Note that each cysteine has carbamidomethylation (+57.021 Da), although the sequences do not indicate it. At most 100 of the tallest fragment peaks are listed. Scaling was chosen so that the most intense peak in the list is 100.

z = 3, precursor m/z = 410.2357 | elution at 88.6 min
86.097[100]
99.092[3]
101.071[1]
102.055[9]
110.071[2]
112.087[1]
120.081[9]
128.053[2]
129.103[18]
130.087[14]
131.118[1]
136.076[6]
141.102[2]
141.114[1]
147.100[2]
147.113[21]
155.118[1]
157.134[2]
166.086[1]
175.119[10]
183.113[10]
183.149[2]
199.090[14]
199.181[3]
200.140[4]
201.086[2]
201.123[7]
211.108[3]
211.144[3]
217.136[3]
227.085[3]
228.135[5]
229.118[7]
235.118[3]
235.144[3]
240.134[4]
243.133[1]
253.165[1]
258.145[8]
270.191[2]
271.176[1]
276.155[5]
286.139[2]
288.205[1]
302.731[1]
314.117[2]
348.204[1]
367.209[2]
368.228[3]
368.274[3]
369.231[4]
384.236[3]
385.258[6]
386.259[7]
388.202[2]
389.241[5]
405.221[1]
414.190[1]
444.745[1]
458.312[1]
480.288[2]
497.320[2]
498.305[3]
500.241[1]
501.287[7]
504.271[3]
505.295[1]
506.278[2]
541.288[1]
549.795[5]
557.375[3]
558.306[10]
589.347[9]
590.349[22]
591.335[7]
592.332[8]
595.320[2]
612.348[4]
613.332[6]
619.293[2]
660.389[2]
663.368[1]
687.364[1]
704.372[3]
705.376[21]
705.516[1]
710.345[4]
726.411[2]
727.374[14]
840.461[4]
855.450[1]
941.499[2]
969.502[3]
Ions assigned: y1 147.113; y2 276.155; y3 389.241; y4 504.271; y5 619.293; y7^2 444.745; y8^2 501.287; y9^2 558.306; b2 228.135; b4 497.320; b7 840.461; y1-18 129.103; y1-17 130.087; y2-18 258.145; y9-17^2 549.795; b2-17 211.108; b4-17 480.288; a2 200.140; NIR internal 384.236; IRLN(+0.98) internal 498.305; immonium L/I 86.097; immonium E 102.055; immonium R-17 112.087
ID: LNIRLN(+0.98)DLEK
Match confidence: 98%
Modifications: deamidation on N6
Precursor error: +2.4 ppm
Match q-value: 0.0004
Source protein: Ribosomal Protein, Small subunit (rps-15a, O17218)
Species: Caenorhabditis elegans
Order not fixed by the main ion series: none

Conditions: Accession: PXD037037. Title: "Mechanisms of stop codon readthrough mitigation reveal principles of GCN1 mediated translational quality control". Species in the dataset: Caenorhabditis elegans and Homo sapiens. Digestion was done with trypsin. Spectra from Q Exactive HF, fragmentation method HCD.